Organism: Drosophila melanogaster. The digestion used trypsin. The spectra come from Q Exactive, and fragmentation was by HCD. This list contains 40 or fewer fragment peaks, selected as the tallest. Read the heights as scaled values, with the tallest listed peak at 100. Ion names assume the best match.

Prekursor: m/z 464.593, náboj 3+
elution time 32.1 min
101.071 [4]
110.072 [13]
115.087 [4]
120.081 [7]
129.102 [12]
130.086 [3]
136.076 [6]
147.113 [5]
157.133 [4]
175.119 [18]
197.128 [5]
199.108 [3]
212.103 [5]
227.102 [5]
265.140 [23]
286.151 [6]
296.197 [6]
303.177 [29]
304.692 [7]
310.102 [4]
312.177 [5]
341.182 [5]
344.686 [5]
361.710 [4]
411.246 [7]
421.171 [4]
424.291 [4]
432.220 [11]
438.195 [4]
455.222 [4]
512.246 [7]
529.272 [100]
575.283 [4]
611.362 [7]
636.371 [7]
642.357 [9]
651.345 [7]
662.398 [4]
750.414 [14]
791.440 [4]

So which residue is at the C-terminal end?
Arginine, i.e. R.

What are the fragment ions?
175.119 y1
303.177 y2
432.220 y3
529.272 y4
265.140 y4(2+)
642.357 y5
212.103 b2
455.222 b4
651.345 b6
750.414 b7
286.151 y2-17
512.246 y4-17
310.102 b3-17
438.195 b4-17
197.128 int PV
199.108 int PE-28
227.102 int PE
296.197 int PVV
341.182 int PDK
424.291 int KPVV
636.371 int PDKPVV
101.071 immonium Q

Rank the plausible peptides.
NPDKPVVIPEQR
Conf.: 99%

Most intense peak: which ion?
The signal at m/z 529.272 corresponds to y4, namely the last 4 residues (PEQR), charge 1+.

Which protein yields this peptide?
LD38910p (Dmel\CG8441, Q7K1V1), residues 57 to 68.

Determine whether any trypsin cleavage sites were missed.
No site was missed.